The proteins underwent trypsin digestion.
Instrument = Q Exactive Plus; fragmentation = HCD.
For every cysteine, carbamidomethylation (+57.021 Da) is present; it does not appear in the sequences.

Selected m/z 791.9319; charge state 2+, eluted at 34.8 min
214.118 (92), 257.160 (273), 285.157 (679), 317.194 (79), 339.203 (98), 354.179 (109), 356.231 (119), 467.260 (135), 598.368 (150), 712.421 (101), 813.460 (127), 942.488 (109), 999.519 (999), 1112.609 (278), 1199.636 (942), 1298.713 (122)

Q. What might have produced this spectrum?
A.
- VGGAVSLGETNPALAAR (prob. 0.99)

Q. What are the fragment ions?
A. y3 (317.194), y6 (598.368), y7 (712.421), y8 (813.460), y9 (942.488), y10 (999.519), y11 (1112.609), y12 (1199.636), y13 (1298.713), b3 (214.118), b4 (285.157), a4 (257.160)

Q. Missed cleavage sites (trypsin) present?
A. Missed sites: 0.

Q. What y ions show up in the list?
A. y3, y6, y7, y8, y9, y10, y11, y12 and y13.

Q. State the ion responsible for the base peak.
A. The identity of the m/z 999.519 peak is y10: the last 10 residues (GETNPALAAR), charge 1+.